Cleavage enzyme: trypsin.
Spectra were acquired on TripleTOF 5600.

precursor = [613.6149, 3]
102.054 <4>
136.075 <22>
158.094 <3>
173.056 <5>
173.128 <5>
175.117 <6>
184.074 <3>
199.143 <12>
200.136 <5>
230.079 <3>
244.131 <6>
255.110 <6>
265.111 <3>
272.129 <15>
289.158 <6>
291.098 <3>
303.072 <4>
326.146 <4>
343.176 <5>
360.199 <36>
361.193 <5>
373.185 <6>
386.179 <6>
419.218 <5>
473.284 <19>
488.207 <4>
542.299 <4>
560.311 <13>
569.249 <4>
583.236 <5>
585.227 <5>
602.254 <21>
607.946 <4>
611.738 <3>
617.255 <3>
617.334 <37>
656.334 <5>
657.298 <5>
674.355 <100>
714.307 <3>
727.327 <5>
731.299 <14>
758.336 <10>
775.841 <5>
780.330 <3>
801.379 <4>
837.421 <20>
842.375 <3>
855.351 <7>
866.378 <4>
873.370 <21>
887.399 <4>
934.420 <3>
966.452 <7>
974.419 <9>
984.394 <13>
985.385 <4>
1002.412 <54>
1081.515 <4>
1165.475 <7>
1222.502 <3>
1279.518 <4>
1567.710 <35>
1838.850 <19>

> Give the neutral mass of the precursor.
M = (m/z − 1.00728) × 3 = 1837.823 Da.

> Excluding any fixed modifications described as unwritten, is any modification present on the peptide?
The answer is no.

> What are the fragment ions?
immonium E 102.05
immonium Y 136.08
y_1-NH3 158.09
b_2 173.06
y_1 175.12
internal-ND 230.08
a_3 244.13
b_3 272.13
y_2 289.16
y_3-NH3 343.18
y_3 360.20
internal-DRT 373.19
internal-NDR 386.18
y_8++ 419.22
y_4 473.28
internal-DRTD 488.21
y_5-H2O 542.30
y_5 560.31
b_10++ 583.24
prec-NH3+++ 607.95
y_6 617.33
b_6 657.30
y_7 674.36
y_13++ 727.33
b_7 758.34
b_15++ 775.84
y_8 837.42
b_8-H2O 855.35
b_8 873.37
y_9 966.45
a_9 974.42
b_9-H2O 984.39
b_9-NH3 985.39
b_9 1002.41
b_10 1165.48
b_11 1222.50
b_12 1279.52
y_14 1567.71

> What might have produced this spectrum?
  DGVNDRTDEYGGSLANR | 99%

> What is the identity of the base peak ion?
m/z: 674.355 | Ion: y_7 | Description: the last 7 residues (GGSLANR), charge 1+

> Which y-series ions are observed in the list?
y1, y2, y3, y4, y5, y6, y7, y8, y9, y13 and y14.